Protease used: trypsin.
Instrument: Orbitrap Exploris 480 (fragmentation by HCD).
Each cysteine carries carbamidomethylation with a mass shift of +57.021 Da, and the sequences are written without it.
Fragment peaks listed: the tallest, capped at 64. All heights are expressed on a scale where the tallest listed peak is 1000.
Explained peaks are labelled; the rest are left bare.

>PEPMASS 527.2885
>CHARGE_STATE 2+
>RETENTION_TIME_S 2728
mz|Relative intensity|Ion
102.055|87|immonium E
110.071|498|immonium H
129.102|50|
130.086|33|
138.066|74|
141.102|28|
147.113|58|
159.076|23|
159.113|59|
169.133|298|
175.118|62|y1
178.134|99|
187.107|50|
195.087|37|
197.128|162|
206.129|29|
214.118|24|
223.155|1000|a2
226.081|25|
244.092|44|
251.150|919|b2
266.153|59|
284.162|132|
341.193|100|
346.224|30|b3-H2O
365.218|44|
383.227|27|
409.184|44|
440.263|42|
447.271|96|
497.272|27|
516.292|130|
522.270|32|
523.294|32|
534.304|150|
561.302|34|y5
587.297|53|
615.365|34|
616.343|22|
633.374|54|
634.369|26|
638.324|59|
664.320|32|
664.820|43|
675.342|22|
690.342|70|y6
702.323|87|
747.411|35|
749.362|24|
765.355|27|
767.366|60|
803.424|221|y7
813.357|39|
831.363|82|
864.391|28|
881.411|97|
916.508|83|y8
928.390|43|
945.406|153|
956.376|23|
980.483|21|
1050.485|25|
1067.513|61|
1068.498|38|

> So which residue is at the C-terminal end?
R, that is, arginine.

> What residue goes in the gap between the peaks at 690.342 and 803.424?
Between the peaks lies a gap of 113.082, matching leucine or isoleucine (L/I), for which the residue mass is 113.084.

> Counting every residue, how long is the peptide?
9 amino acid residues.

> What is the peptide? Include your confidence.
HLIEATVDR, probability 0.98
Probably mixed in: HIPVSVNEDM[Oxidation]VGHK (3+, m/z 526.60): y1 147.113, y3 341.193, y4 440.263, b4 447.271, b5 534.304, y5 587.297, b6 633.374, y6 702.323, b7 747.411, y7 831.363, y8 945.406